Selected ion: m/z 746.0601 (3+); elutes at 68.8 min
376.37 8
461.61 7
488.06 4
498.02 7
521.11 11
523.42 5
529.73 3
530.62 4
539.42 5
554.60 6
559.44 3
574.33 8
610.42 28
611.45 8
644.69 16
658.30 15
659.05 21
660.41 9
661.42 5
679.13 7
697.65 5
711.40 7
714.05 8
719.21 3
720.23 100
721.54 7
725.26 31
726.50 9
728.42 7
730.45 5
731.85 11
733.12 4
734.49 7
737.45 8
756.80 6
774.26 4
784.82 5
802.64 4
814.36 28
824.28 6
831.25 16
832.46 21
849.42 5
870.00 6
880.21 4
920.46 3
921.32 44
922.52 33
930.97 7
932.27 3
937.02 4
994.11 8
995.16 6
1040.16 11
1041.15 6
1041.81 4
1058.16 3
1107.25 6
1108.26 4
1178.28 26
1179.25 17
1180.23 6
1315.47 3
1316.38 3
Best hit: [+229.1629]-SAADAEGYLAHPVN[+0.9840]AYK[+229.1629] [near certain]
Molecular formula: C95[13C]8H156N22[15N]2O31
Theoretical neutral mass: 2235.1577 Da
Bond coverage: 10 of 16
Protein: Prolyl 4-hydroxylase subunit alpha-2 (P4HA2, O15460)
Protein positions: 72-88
Protein's organism: Homo sapiens
Observed mass: 2235.158 Da
Order not shown by the fragments: S1-D4, A5-E6, Y8-A10
Fragment matches: {"y1": 376.37, "y2-H2O": 521.11, "b4": 574.33, "y3": 610.42, "y3 M+1": 611.45, "b11++": 658.30, "y4": 725.26, "y11++": 731.85, "b6": 774.26, "y5": 824.28, "b7": 831.25, "b15++": 849.42, "y6": 921.32, "y6 M+1": 922.52, "b16++": 930.97, "b10": 1178.28, "b10 M+1": 1179.25, "b11": 1315.47, "b11 M+1": 1316.38}

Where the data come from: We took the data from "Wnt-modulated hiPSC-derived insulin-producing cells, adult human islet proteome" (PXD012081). The sample is from Homo sapiens. Recorded for this sample: run type: fraction series; material: hiPSC-derived pancreatic endocrine cells and adult pancreatic islets (mixed in TMT pool); extract: basic pH reversed-phase peptide fraction. Digestion of the proteins employed trypsin. Data were collected with CID fragmentation on Orbitrap Fusion. MS2 resolution: low (0.5 m/z tolerance).